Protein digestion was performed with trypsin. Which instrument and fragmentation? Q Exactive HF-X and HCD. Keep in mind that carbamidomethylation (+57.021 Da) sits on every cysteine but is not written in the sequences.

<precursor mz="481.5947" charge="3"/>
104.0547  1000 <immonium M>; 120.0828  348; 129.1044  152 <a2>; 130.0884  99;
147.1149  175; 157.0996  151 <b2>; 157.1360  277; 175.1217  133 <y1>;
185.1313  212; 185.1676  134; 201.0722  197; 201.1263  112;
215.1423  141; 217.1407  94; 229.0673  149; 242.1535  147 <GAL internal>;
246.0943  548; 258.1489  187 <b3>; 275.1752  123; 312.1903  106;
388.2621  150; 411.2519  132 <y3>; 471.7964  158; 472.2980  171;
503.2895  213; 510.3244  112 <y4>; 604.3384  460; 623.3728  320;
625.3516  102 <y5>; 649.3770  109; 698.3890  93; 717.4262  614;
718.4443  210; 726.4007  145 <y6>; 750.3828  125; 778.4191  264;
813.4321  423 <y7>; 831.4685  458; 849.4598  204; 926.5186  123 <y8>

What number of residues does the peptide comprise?
It has 14 residues.

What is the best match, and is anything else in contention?
VGTMGALSTDVHVR
Chance of being right: 99%
Not ruled out: none in contention

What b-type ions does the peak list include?
b2 and b3.

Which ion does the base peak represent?
The peak at m/z 104.0547 belongs to immonium M, i.e. the immonium ion of methionine.